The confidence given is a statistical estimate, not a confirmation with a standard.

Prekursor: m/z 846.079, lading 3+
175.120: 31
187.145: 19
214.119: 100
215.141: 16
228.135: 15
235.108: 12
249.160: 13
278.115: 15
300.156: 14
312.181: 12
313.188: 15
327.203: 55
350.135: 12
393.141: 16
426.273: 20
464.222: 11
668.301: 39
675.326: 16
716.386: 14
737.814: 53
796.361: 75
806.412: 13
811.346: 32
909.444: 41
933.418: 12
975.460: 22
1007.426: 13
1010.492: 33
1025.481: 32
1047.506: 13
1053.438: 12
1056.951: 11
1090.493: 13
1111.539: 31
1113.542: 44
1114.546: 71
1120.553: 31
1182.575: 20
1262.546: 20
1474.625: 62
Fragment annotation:
ion	m/z
y6	796.36
y7	909.44
y5	668.30
y8	1010.49
b10	1120.55
y9	1111.54
y1	175.12
y10	1182.58
a2	187.15
b2	215.14
internal-DYA	350.14
Best match: LTFTEKDGIDYAATTIQSNYER
Est. probability: 90%
Runners-up: -
Mods: none | Molecular formula: C111H170N28O40 | Calculated mass: 2535.2129 Da | Cleavages seen: 9 of 21 | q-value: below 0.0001 | Organism: Ectocarpus siliculosus | Precursor neutral mass: 2535.215 Da
Looks chimeric with: VNIVVNYDFPDGDDGSDQYLHR (3+), giving b2 214.12, y2 312.18, b3 327.20, b4 426.27, y5 716.39, y8 975.46, y9 1090.49, y11 1262.55, y13 1474.63

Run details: Sample organism: Ectocarpus siliculosus. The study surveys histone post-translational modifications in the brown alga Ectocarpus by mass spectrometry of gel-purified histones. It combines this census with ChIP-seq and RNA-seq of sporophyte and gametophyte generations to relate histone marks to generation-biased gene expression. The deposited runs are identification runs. Sample conditions: strain: Ec32; material: histones from isolated nuclei; extract: acid-extracted histones, SDS-PAGE gel band, protease digest. The digestion used trypsin. Precursors were fragmented using HCD; instrument: Q Exactive HF-X.